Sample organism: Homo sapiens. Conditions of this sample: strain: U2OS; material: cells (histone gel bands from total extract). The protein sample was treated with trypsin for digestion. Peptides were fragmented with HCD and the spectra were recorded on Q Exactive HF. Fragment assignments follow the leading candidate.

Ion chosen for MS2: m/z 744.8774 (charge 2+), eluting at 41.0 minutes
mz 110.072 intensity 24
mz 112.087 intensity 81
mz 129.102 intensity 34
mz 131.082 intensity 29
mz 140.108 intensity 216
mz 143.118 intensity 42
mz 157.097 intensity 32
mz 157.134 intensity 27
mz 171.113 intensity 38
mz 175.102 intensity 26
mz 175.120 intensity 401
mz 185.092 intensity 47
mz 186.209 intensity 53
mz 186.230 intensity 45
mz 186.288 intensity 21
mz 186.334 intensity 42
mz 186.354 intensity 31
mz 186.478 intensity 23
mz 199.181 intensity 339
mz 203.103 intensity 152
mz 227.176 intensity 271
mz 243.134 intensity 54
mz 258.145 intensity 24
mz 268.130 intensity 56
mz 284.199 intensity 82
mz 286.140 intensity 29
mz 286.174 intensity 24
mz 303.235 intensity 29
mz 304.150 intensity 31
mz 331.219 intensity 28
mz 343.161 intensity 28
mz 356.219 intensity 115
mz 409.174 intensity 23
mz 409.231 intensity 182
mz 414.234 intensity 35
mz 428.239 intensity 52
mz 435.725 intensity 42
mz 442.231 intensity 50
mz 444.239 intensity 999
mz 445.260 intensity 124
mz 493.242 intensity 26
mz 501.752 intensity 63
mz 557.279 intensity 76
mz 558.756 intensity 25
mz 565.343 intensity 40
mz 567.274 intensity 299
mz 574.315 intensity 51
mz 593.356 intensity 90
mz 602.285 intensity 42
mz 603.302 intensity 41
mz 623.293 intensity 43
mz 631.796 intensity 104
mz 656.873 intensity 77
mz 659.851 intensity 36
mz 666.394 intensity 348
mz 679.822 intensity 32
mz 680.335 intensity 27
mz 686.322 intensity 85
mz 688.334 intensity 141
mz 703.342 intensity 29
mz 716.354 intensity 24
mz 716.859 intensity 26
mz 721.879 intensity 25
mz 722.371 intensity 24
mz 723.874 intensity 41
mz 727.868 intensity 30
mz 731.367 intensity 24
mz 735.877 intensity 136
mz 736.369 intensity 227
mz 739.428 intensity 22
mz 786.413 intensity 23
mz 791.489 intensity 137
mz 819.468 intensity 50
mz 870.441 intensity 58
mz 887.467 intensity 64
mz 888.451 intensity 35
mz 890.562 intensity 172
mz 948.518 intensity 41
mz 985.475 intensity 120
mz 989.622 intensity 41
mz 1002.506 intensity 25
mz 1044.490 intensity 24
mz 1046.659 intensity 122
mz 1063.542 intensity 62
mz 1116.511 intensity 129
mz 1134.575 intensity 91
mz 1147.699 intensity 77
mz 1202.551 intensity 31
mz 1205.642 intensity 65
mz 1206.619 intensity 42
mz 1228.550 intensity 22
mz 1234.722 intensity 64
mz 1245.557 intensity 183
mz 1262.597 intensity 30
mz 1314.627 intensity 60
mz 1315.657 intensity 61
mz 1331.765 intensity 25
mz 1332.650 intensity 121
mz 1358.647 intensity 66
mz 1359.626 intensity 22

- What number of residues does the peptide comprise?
  Length: 11 residues.

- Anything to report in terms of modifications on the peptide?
  Yes. Reportable: propionylation on K6.

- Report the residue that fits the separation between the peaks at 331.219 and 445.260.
  Taking the difference yields 114.041, in agreement with asparagine (N), residue mass 114.043.

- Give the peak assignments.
  112.087 imm. R-NH3; 175.120 y1; 199.181 a2; 227.176 b2; 243.134 int LE; 331.219 y2; 356.219 b3; 428.239 y3-NH3; 435.725 y6-NH3(2+); 444.239 y6(2+); 445.260 y3; 493.242 y7-NH3(2+); 501.752 y7(2+); 557.279 y4-NH3; 558.756 y8-NH3(2+); 567.274 y8(2+); 574.315 y4; 602.285 b5; 631.796 y9(2+); 679.822 y10-NH3(2+); 686.322 y5-NH3; 688.334 y10(2+); 703.342 y5; 735.877 p-H2O(2+); 736.369 p-NH3(2+); 786.413 b6; 870.441 y6-NH3; 887.467 y6; 985.475 y7-NH3; 1002.506 y7; 1044.490 b8; 1116.511 y8-NH3; 1245.557 y9-NH3; 1262.597 y9; 1314.627 b10; 1358.647 y10-NH3

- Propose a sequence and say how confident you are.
  ILEMDK[Propionyl]EENRR
Confidence: 0.90